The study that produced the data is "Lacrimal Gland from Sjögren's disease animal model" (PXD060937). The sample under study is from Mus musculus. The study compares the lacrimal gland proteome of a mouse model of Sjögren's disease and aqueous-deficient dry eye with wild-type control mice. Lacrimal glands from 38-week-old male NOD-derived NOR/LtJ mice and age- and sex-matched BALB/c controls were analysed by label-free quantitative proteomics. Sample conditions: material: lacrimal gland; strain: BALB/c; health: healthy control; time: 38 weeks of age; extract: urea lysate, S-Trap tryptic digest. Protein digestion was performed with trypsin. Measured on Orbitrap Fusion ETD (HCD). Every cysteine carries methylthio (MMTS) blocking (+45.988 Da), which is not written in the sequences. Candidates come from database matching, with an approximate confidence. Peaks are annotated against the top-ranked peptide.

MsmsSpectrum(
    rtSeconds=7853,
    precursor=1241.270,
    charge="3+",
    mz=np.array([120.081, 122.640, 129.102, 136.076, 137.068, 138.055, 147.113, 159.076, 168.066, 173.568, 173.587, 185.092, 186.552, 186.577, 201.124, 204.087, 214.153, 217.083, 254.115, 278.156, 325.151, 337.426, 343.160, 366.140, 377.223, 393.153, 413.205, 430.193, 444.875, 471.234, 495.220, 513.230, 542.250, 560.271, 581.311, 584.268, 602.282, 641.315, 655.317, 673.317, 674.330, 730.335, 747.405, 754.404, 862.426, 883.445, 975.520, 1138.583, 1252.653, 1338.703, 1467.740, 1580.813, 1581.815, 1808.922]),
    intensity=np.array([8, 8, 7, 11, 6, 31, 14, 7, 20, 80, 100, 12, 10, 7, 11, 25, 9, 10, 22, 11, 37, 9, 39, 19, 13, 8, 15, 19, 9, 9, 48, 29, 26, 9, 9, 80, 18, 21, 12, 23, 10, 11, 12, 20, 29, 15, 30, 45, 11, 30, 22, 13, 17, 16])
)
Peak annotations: 129.102 [y1-H2O+]; 136.076 [Imm-Y]; 147.113 [y1+]; 159.076 [internal-AS]; 185.092 [b2+]; 201.124 [internal-SI]; 217.083 [internal-SE]; 254.115 [b3-H2O+]; 278.156 [y2+]; 325.151 [b4-H2O+]; 343.160 [b4+]; 377.223 [y3+]; 413.205 [internal-PSEV]; 430.193 [b5+]; 513.230 [b6-H2O+]; 542.250 [internal-PSEVE]; 584.268 [b7-H2O+]; 602.282 [b7+]; 641.315 [internal-PSEVEV]; 655.317 [b8-H2O+]; 673.317 [b8+]; 730.335 [b9+]; 747.405 [y6+]; 862.426 [y7+]; 975.520 [y8+]; 1138.583 [y9+]; 1338.703 [y11+]; 1467.740 [y12+]; 1580.813 [y13+]; 1581.815 [y13+ isotope]; 1808.922 [y15+]
Rank 1: [+42.0106]-AASASTAAGEEDWVLPSEVEVLESIYLDELQVMK
Conf.: 99%
Alternative assignments: -
Modified residues: acetylation on the N-terminus; Calculated monoisotopic mass: 3720.7968 Da; Cleavages seen: 17 of 33; Protein's organism: Mus musculus; Neutral mass: 3720.788 Da; Residues whose order the peaks leave open: A1-A2, S3-A4, T6-A7, E10-V19, E20-V21, S24-I25, E29-Q31